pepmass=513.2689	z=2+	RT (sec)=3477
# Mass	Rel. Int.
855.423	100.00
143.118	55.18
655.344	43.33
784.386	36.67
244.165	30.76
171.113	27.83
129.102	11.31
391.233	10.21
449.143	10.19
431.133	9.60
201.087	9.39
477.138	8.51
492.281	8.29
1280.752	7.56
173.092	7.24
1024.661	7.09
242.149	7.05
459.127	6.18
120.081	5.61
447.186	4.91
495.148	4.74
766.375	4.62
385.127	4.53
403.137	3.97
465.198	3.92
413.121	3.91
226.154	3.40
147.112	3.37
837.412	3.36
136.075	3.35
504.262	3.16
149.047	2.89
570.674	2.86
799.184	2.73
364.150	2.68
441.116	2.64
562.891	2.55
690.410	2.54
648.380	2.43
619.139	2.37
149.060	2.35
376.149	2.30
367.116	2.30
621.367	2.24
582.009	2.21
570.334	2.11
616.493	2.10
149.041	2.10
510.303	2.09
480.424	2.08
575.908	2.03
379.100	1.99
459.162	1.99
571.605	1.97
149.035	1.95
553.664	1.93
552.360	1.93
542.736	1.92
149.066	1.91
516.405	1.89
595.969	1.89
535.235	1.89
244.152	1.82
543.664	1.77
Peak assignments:
y(1) +K: 147.112
y(2) +P: 244.165
y(3) +F: 391.233
y(4) +T: 492.281
y(5) +Y: 655.344
y(6) +E: 784.386
y(7) +A: 855.423
b(2) +GL: 171.113
b(3) +A: 242.149
y(1)-H2O: 129.102
y(2)-H2O: 226.154
y(6)-H2O: 766.375
y(7)-H2O: 837.412
a(2): 143.118
prec-H2O++: 504.262
internal AE-CO: 173.092
internal AE: 201.087
internal AEY: 364.150
internal AEYT: 465.198
immonium F: 120.081
immonium Y: 136.075
Peptide matches:
1. GLAEYTFPK (near certain)
PTMs: none
Chemical formula: C49H72N10O14
Monoisotopic mass: 1024.5229 Da
Explained intensity: 73%
Cleavages seen: 7 of 8
From protein: Unconventional myosin-VIIb (MYO7B, Q6PIF6)
Protein's organism: Homo sapiens
Order not shown by the fragments: G1-L2

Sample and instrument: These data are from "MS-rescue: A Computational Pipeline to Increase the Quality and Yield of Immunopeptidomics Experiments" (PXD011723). The sample was obtained from Homo sapiens. Sample details: strain: Jurkat; material: cells; health: T-cell acute lymphoblastic leukemia; treatment: lysis with Triton X-100; dose: 0.113% (w/v); detergent concentration: high relative to critical micelle concentration; extract: HLA class I immunoprecipitation (W6/32); fraction: pooled odd fractions. The analysis was done without digesting the sample with a protease. For these measurements the instrument was Orbitrap Fusion Lumos.